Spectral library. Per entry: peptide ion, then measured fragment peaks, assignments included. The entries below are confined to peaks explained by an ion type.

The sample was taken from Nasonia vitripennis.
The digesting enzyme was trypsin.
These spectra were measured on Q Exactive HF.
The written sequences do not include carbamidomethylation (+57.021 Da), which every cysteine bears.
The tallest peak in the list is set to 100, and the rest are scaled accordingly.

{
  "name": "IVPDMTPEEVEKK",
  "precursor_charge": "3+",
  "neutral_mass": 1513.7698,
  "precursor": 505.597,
  "x": [129.102, 130.086, 147.112, 185.164, 213.159, 275.207, 344.126, 356.143, 404.251, 429.733, 434.878, 445.174, 455.212, 503.319, 632.361, 642.810, 651.814, 712.350, 858.455, 959.502, 1090.541, 1205.569],
  "I": [47, 13, 26, 100, 31, 16, 22, 7, 8, 11, 15, 23, 6, 10, 12, 6, 30, 6, 64, 18, 14, 15],
  "ann": ["y1-H2O", "y1-NH3", "y1", "a2", "b2", "y2", "internal-PDM", "internal-PEE", "y3", "y7++", "y11+++", "internal-PDMT", "internal-PEEV", "y4", "y5", "y11-H2O++", "y11++", "internal-PEEVEK", "y7", "y8", "y9", "y10"]
}
Probability correct: 0.99

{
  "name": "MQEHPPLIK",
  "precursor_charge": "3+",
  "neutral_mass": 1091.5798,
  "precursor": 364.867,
  "x": [84.045, 84.081, 86.097, 101.108, 102.055, 104.053, 110.071, 129.102, 130.086, 147.113, 211.144, 249.097, 260.196, 267.109, 284.197, 421.280, 470.335, 472.272, 472.764, 567.385],
  "I": [5, 24, 39, 3, 2, 22, 13, 59, 29, 100, 3, 2, 5, 3, 5, 3, 5, 4, 6, 12],
  "ann": ["imm(E-H2O)", "imm(K-NH3)", "imm(L/I)", "imm(K)", "imm(E)", "imm(M)", "imm(H)", "y1-H2O", "y1-NH3", "y1", "internal-PL", "internal-EH-H2O", "y2", "internal-EH", "y5++", "internal-PPLI", "y4", "y8-H2O++", "y8-NH3++", "y5"]
}
Probability correct: 0.99